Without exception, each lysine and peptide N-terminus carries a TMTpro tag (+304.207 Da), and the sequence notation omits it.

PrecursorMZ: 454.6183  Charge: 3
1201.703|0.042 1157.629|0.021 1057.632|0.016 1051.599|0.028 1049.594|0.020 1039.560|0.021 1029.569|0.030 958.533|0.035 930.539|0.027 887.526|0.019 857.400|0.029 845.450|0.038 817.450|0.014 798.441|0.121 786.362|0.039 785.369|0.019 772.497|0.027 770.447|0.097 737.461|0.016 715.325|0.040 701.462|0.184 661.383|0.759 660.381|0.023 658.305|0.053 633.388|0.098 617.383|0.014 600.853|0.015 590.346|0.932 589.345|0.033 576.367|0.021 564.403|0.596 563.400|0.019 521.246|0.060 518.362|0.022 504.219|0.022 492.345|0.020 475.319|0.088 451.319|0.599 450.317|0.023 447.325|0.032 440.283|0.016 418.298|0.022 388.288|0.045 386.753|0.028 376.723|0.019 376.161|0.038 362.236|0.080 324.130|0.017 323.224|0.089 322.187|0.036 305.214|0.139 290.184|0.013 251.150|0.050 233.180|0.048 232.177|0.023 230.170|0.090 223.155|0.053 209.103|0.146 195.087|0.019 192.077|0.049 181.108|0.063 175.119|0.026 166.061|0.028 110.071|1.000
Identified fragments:
y1+ 451.319
y2+ 564.403
y3+ 701.462
y4+ 772.497
y4++ 386.753
y5+ 887.526
b1+ 362.236
b2+ 475.319
b3+ 590.346
b4+ 661.383
b5+ 798.441
a2+ 447.325
a4+ 633.388
a5+ 770.447
internal AH-CO 181.108
internal AH 209.103
internal HL-CO 223.155
internal HL 251.150
internal AHL 322.187
internal DAH 324.130
H immonium 110.071
whole tag 305.214
Sequence: GLDAHLK
Reliability: high, 99%
Competing matches: -
PTMs: only the fixed ones; Molecular formula: C49[13C]14H106N12[15N]4O16; Calculated mass: 1360.8324 Da; Matched intensity: 80%; Cleavages seen: 6 of 6; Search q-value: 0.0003; Species: Mus musculus; Precursor neutral mass: 1360.833 Da

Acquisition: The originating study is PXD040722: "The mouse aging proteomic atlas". This one is from Mus musculus. Sample conditions: strain: C57BL/6J; genotype: wild type; mixed in run: ages 6, 15, 24 and 30 months. Proteins were subjected to digestion with trypsin. The measurements were made on Orbitrap Fusion Lumos.